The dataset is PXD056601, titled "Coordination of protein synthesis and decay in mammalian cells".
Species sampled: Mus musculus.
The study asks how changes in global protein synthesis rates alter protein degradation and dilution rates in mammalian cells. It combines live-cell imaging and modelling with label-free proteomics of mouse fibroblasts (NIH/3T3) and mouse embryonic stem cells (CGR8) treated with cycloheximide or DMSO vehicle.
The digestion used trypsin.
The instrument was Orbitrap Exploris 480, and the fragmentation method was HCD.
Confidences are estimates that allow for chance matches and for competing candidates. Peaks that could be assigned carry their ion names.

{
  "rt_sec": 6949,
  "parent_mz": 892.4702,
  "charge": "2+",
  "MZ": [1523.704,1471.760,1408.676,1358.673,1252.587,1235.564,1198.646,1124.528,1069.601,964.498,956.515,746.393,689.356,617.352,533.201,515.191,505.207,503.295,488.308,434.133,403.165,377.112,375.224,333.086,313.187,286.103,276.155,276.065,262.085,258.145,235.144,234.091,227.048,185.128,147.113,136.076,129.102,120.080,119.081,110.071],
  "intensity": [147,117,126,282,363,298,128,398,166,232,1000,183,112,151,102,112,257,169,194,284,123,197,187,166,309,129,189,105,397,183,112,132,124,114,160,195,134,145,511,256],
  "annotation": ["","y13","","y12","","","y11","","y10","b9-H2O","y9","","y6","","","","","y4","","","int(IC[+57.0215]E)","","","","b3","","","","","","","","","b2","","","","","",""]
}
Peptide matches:
- ALQIC[+57.0215]ELPGLADQVTR (near certain)
Elemental formula: C76H130N22O25S; Error: -2.2 ppm; Explained intensity: 32%; Cleavages seen: 8 of 15; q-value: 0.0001; From protein: Mitochondrial antiviral-signaling protein (Mavs, Q8VCF0); Position in protein: 75-90; Precursor neutral mass: 1782.926 Da; Residues the ladder does not order: A1-L2, P8-L10, A11-D12, Q13-R16
Looks chimeric with: TC[+57.0215]DGVQC[+57.0215]AFEELVEK (2+), giving 147.113 = y1, 262.085 = b2, 276.155 = y2, 375.224 = y3, 377.112 = b3, 434.133 = b4, 488.308 = y4, 533.201 = b5, 617.352 = y5, 746.393 = y6, 1124.528 = y9, 1252.587 = y10, 1408.676 = y12, 1523.704 = y13